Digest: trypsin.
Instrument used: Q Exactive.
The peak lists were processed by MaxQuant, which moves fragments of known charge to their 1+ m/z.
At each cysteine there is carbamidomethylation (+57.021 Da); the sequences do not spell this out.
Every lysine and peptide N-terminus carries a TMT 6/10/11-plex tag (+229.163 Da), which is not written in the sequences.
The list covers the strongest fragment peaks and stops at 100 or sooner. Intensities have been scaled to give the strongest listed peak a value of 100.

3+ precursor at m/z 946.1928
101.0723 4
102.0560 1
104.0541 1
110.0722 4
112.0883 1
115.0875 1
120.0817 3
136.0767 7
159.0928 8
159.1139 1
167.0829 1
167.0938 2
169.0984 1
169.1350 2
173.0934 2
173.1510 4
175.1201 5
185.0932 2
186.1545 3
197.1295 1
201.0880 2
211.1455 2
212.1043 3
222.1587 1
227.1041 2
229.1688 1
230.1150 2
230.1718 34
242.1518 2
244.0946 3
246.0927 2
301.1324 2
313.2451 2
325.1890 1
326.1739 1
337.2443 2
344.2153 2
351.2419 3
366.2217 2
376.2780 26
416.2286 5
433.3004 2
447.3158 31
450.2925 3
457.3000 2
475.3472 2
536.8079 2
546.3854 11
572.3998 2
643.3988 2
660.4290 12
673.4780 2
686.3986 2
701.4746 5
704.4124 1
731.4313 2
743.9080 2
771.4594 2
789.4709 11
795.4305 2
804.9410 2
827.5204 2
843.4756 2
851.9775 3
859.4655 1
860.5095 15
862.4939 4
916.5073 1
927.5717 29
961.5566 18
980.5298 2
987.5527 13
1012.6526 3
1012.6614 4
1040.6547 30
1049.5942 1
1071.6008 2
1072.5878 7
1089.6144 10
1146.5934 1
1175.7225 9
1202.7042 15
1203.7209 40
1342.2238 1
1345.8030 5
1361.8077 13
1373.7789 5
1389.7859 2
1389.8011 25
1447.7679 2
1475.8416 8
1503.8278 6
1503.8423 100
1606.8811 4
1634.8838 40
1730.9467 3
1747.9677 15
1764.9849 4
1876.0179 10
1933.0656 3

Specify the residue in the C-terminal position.
Lysine, symbol K.

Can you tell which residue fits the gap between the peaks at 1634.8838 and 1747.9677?
Between the peaks lies a gap of 113.0839, matching leucine or isoleucine (L/I), for which the residue mass is 113.0841.

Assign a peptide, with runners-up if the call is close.
NKPEIYWNMLQTAENVAK
Chance of being right: 99%

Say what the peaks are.
1503.8423 -> b8; 1203.7209 -> b6; 1634.8838 -> b9; 230.1718 -> tag ion; 447.3158 -> y2; 1040.6547 -> b5; 927.5717 -> b4; 376.2780 -> y1; 1389.8011 -> b7; 961.5566 -> y7; 1747.9677 -> b10; 860.5095 -> y6; 1202.7042 -> y9; 1361.8077 -> a7; 660.4290 -> y4; 789.4709 -> y5; 546.3854 -> y3; 1876.0179 -> b11; 1089.6144 -> y8; 1175.7225 -> a6; 159.0928 -> immonium W; 1475.8416 -> a8; 136.0767 -> immonium Y; 1072.5878 -> y8-17; 701.4746 -> b2; 1606.8811 -> a9; 101.0723 -> immonium Q; 1012.6614 -> a5; 212.1043 -> internal QT-18; 351.2419 -> b2^2; 1730.9467 -> b10-17; 244.0946 -> internal EN; 301.1324 -> internal WN; 344.2153 -> b1; 843.4756 -> y6-17; 242.1518 -> internal LQ; 743.9080 -> b8-17^2; 1071.6008 -> y8-18; 673.4780 -> a2; 227.1041 -> internal PE; 173.0934 -> internal TA; 230.1150 -> internal QT; 201.0880 -> internal AE; 980.5298 -> b12-17^2; 771.4594 -> y5-18; 246.0927 -> internal NM; 686.3986 -> b7-18^2; 643.3988 -> y4-17; 102.0560 -> immonium E; 104.0541 -> immonium M

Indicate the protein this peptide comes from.
Acetyl-CoA C-acyltransferase (H16_A1528, Q0KBG1), residues 140 to 157.

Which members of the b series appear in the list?
b1, b2, b4, b5, b6, b7, b8, b9, b10 and b11.

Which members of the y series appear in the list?
y1, y2, y3, y4, y5, y6, y7, y8 and y9.